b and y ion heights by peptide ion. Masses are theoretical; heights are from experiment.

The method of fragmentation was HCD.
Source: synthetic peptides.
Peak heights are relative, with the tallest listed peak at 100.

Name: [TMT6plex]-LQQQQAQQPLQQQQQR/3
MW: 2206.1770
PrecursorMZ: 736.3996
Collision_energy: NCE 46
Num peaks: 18
175.119 27 y1
303.178 10 y2
343.254 68 b1
431.236 8 y3
471.313 100 b2
559.295 10 y4
577.307 1 y9^2
599.371 59 b3
687.353 13 y5
727.430 43 b4
815.412 15 y6
855.489 25 b5
926.526 13 b6
928.496 9 y7
1025.549 38 y8
1054.584 4 b7
1153.607 3 y9
1281.666 1 y10

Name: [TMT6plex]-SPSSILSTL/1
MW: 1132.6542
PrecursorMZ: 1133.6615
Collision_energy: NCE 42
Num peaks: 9
132.102 1 y1
233.150 3 y2
317.202 100 b1
414.255 2 b2
501.287 35 b3
588.319 87 b4
701.403 19 b5
814.487 6 b6
901.519 2 b7

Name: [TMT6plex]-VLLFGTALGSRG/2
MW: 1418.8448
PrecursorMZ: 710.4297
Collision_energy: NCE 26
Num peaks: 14
329.239 100 b1
376.194 8 y4
442.323 69 b2
489.278 6 y5
555.407 60 b3
560.315 8 y6
661.363 8 y7
672.914 43 b11^2
702.475 33 b4
718.384 43 y8
865.453 54 y9
931.581 17 b7
978.537 41 y10
1091.621 77 y11

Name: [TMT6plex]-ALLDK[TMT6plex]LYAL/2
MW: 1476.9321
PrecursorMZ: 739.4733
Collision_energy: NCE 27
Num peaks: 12
301.207 16 b1
414.291 15 b2
500.334 15 b5^2
527.375 9 b3
556.876 44 b6^2
638.407 96 b7^2
642.402 41 b4
673.926 100 b8^2
836.544 28 y5
951.571 5 y6
1064.655 6 y7
1177.739 7 y8

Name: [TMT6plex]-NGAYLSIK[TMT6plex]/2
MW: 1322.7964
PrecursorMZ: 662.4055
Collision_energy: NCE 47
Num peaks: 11
344.213 41 b1
376.276 69 y1
401.235 63 b2
472.272 100 b3
489.360 21 y2
576.392 32 y3
635.335 63 b4
689.476 10 y4
748.419 22 b5
835.451 16 b6
852.539 4 y5

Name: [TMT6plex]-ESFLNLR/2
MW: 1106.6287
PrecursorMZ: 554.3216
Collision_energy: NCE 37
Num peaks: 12
175.119 92 y1
288.203 12 y2
359.213 28 b1
402.246 6 y3
446.245 31 b2
515.330 8 y4
593.313 100 b3
662.398 11 y5
706.397 70 b4
749.430 52 y6
820.440 93 b5
933.524 24 b6

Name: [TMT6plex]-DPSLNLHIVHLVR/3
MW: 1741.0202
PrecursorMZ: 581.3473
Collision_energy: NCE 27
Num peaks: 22
175.119 20 y1
345.197 23 b1
387.271 7 y3
437.275 47 y7^2
493.817 9 y8^2
503.780 100 b7^2
524.330 34 y4
529.282 7 b3
550.838 7 y9^2
560.322 44 b8^2
609.856 28 b9^2
623.399 93 y5
642.366 14 b4
678.385 16 b10^2
699.422 28 y12^2
734.927 13 b11^2
736.483 73 y6
756.409 51 b5
784.462 13 b12^2
869.493 59 b6
873.542 29 y7
1006.552 5 b7